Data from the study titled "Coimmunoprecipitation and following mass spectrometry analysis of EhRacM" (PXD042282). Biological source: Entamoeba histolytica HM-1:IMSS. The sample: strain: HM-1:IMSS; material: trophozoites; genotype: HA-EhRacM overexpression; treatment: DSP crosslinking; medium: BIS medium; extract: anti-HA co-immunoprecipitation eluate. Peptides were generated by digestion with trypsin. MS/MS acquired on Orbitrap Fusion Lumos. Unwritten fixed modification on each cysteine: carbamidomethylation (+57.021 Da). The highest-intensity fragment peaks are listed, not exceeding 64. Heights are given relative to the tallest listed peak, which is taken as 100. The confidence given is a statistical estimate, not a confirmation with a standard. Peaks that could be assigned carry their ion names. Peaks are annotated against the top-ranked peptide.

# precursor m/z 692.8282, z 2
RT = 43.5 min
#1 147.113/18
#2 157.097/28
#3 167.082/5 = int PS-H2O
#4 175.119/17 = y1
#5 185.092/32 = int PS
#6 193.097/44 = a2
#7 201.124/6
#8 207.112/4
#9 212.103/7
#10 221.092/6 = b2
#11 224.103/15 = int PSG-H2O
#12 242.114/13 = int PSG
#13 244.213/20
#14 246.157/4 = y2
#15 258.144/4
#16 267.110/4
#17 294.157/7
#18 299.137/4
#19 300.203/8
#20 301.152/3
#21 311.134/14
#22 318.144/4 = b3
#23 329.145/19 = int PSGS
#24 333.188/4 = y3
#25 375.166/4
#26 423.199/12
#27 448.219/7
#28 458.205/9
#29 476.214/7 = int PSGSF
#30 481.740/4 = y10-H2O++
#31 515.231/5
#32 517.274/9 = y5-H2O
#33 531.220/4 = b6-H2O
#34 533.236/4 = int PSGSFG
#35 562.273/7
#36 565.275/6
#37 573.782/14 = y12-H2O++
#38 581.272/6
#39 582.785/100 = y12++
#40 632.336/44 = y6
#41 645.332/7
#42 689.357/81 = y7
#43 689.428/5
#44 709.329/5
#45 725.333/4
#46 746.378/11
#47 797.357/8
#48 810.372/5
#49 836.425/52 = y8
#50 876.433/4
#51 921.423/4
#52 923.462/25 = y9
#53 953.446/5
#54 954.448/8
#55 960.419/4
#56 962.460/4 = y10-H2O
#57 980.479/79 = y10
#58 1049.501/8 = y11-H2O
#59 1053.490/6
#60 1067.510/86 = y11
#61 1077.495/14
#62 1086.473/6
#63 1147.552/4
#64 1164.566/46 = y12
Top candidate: GYPSGSFGPTTSAR (0.99)
Molecular formula: C60H89N17O21; Matched intensity: 72%; Neutral mass: 1383.642 Da
Another precursor seems to contribute: GVHEPNYYGSYTQSATM[+15.9949]R, charge 3, m/z 692.97; its peaks: b2 157.097, b3 294.157, b4 423.199, y5 581.272, y6 709.329, b7 797.357, y7 810.372, b8 960.419